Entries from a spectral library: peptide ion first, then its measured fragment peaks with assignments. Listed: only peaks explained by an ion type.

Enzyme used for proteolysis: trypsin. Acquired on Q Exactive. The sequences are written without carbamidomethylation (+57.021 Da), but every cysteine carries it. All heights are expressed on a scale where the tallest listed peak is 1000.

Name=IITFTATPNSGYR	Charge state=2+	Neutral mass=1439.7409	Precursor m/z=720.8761
120.08,294 F immonium
136.08,581 Y immonium
158.09,50 y1-NH3
175.12,272 y1
187.14,32 int(IT-CO)
197.13,60 int(IT-H2O)
199.11,27 int(TP)
199.18,1000 a2
212.10,46 int(PN)
215.14,259 int(IT)
221.13,573 int(TF-CO)
227.18,519 b2
231.11,45 int(TF-H2O)
249.12,223 int(TF)
310.21,260 b3-H2O
328.22,138 b3
332.16,162 int(TFT-H2O)
350.17,32 int(TFT)
474.73,49 y9-H2O^2
596.28,52 y5
676.30,123 y6-NH3
693.33,793 y6
794.38,376 y7
847.40,66 y8-H2O
865.41,714 y8
966.46,917 y9
1113.53,503 y10
1196.57,72 y11-H2O
1214.58,913 y11
Probability correct: 99%

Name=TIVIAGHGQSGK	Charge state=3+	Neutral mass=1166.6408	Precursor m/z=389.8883
84.04,282 Q-NH3 immonium
84.08,793 K-NH3 immonium
86.10,781 L/I immonium
101.07,140 Q immonium
110.07,212 H immonium
129.10,1000 y1-H2O
130.09,294 y1-NH3
147.11,475 y1
187.14,770 a2
204.13,50 y2
215.14,156 b2
291.17,45 y3
307.16,59 y6^2
335.67,66 y7^2
371.18,133 y8^2
427.73,43 y9^2
459.22,73 y5-NH3
476.25,158 y5
502.27,164 b11-H2O^2
670.33,87 y7
741.36,393 y8
Probability correct: 99%

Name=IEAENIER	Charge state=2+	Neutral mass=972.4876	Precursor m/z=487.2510
102.05,170 E immonium
112.09,13 R-NH3 immonium
158.09,52 y1-NH3
173.09,54 int(EA-CO)
175.12,310 y1
183.08,28 int(EA-H2O)
200.14,47 int(NI-CO)
201.09,55 int(EA)
215.14,527 a2
228.13,20 int(NI)
243.13,258 b2
244.09,17 int(EN)
287.13,55 y2-NH3
304.16,50 y2
315.13,85 int(AEN)
400.22,55 y3-NH3
417.24,29 y3
514.26,26 y4-NH3
531.29,233 y4
557.26,16 b5
660.33,132 y5
731.37,1000 y6
842.39,79 y7-H2O
843.39,30 y7-NH3
860.41,538 y7
Probability correct: 99%

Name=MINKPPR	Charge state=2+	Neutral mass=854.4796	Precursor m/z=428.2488
70.07,1000 P immonium
84.08,210 K-NH3 immonium
86.10,167 L/I immonium
87.06,68 N immonium
104.05,109 M immonium
175.12,91 y1
217.14,400 a2
245.13,59 b2
255.14,134 y2-NH3
369.23,286 y3
497.32,149 y4
611.36,427 y5
Probability correct: 95%

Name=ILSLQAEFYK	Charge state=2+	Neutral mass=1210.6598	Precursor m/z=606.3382
84.04,28 E-H2O immonium
84.08,93 K-NH3 immonium
86.10,1000 L/I immonium
101.07,49 Q immonium
102.06,20 E immonium
120.08,101 F immonium
129.10,113 y1-H2O
130.09,49 y1-NH3
136.08,126 Y immonium
147.11,100 y1
173.13,100 int(LS-CO)
183.11,23 int(LS-H2O)
199.18,408 a2
200.10,22 int(QA)
201.09,19 int(AE)
201.12,65 int(LS)
227.18,122 b2
242.15,36 int(LQ)
277.12,22 int(EF)
283.14,30 int(FY-CO)
296.20,74 b3-H2O
310.18,101 y2
311.14,18 int(FY)
314.21,52 b3
329.15,47 int(QAE)
329.18,58 int(SLQ)
348.16,42 int(AEF)
400.22,42 int(SLQA)
457.25,161 y3
476.22,19 int(QAEF)
568.28,28 y4-H2O
586.29,90 y4
657.33,210 y5
767.37,39 y6-H2O
768.36,92 y6-NH3
785.39,111 y6
898.47,88 y7
985.50,423 y8
1098.59,81 y9
Probability correct: 99%